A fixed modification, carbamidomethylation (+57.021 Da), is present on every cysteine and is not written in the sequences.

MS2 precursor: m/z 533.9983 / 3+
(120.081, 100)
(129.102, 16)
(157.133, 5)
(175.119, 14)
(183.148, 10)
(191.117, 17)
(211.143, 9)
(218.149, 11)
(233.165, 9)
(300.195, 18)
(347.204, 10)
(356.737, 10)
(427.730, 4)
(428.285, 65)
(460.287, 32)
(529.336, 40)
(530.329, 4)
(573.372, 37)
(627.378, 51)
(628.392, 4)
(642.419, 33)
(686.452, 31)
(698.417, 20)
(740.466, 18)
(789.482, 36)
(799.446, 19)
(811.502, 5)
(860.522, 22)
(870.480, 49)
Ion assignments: 218.149: y2 | 428.285: y4 | 529.336: y5 | 642.419: y6 | 789.482: y7 | 860.522: y8 | 129.102: b2 2+ | 627.378: b6 | 740.466: b7 | 811.502: b8 | 183.148: internal PI-CO | 211.143: internal PI | 120.081: Imm-F
Possible peptides: {"KKADALLAFLTPIAK": "confident"}
Mass error: -1.8 ppm | Share of listed intensity explained: 59% | Backbone bonds with an ion: 8 of 14 | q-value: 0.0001 | Protein match: 3-methylmercaptopropionyl-CoA dehydrogenase (PP_0368, Q88QW6) | Position in protein: 384-398 | Species: Pseudomonas putida

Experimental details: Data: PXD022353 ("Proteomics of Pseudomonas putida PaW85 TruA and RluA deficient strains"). Organism of origin: Pseudomonas putida KT2440. Experimental condition: strain: PaW85 (KT2440 isogenic); material: whole cells; genotype: wild type; medium: M9 glucose + casamino acids; time: mid-log phase. The protease here was trypsin. The instrument in this experiment was LTQ Orbitrap XL.